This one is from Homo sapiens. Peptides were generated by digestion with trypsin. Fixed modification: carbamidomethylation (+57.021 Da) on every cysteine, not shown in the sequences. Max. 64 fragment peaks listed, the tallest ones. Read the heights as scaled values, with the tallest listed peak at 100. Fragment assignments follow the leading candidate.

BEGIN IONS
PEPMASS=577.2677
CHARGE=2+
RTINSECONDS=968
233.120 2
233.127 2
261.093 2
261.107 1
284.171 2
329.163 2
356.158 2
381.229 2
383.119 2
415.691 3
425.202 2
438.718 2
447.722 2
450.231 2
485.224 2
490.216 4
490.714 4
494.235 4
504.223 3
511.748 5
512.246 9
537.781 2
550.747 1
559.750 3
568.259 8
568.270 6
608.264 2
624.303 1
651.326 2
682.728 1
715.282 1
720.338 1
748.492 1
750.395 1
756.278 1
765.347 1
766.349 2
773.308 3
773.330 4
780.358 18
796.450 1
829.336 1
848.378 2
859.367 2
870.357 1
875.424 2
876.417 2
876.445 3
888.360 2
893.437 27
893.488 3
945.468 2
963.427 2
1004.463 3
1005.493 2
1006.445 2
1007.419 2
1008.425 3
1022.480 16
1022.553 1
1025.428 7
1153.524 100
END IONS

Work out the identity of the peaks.
284.171 y2; 381.229 y3; 780.358 y5; 893.437 y6; 1022.480 y7; 511.748 y7++; 261.093 b2; 773.308 b5; 870.357 b6; 1007.419 b7; 876.417 y6-NH3; 438.718 y6-NH3++; 1004.463 y7-H2O; 356.158 b3-H2O; 756.278 b5-NH3; 568.259 precursor-H2O++; 1153.524 precursor; 1008.425 b7 iso1

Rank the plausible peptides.
MEIY[Phospho]RPHK
Certainty: high

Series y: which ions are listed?
y2, y3, y5, y6 and y7.

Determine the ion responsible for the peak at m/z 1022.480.
m/z 1022.480 represents y7, namely the last 7 residues (EIYRPHK), charge 1+.